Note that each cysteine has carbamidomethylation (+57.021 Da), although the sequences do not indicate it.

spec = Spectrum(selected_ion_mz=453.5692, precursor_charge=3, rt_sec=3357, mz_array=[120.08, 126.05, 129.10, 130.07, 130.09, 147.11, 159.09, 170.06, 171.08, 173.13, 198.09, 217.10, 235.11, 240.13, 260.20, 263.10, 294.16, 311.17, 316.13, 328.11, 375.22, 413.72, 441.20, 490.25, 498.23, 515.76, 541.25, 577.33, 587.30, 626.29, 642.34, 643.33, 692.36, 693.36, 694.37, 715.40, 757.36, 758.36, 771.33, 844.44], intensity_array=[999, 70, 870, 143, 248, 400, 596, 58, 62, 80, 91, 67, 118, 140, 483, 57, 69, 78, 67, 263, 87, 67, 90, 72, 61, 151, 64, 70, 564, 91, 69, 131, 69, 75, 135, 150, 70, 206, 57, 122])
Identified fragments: [(147.11, "y1"), (260.20, "y2"), (375.22, "y3"), (490.25, "y4"), (587.30, "y5"), (294.16, "y5²⁺"), (715.40, "y6"), (844.44, "y7"), (515.76, "y8²⁺"), (129.10, "y1-H2O"), (130.09, "y1-NH3"), (413.72, "y7-H2O²⁺"), (198.09, "b2-H2O"), (311.17, "b3-H2O"), (498.23, "b4-NH3"), (626.29, "b5-H2O"), (541.25, "b9-H2O²⁺"), (316.13, "internal WE"), (328.11, "internal PDD"), (441.20, "internal PDDL"), (159.09, "imm(W)")]
What it could be:
1. QSLWEKPDDLK	0.99
PTMs: none | Calculated monoisotopic mass: 1357.6878 Da | Bond coverage: 8 of 10 | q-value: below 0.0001 | Measured neutral mass: 1357.686 Da | Order not shown by the fragments: Q1-L3

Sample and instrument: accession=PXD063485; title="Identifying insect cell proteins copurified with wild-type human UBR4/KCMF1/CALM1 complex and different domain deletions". The sample is from Trichoplusia ni. Sample details: strain: High Five cells; material: purified recombinant human UBR4/KCMF1/CALM1 complex with copurified insect proteins; extract: HisTrap affinity and size-exclusion purification. Proteins were digested with trypsin. Instrument: Orbitrap Exploris 480 (fragmentation by HCD).